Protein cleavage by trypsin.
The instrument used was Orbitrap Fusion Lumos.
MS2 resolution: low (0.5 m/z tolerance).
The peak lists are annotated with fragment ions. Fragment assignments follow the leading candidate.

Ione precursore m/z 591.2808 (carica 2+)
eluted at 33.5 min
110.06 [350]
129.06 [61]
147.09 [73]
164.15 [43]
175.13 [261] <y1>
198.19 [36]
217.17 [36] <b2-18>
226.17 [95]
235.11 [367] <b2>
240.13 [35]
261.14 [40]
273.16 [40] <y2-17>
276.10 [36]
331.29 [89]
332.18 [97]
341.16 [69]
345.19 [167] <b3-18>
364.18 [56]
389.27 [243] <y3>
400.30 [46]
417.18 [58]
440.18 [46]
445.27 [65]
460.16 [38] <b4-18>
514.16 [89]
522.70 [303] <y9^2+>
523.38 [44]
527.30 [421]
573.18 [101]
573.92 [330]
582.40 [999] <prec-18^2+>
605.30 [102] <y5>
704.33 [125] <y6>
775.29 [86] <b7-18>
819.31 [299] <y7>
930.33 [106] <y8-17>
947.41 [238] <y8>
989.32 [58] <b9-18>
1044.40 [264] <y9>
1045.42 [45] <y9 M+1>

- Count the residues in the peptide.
  Length: 10 residues.

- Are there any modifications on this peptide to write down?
  Nope.

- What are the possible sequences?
  HPQDVTDVDR [0.99]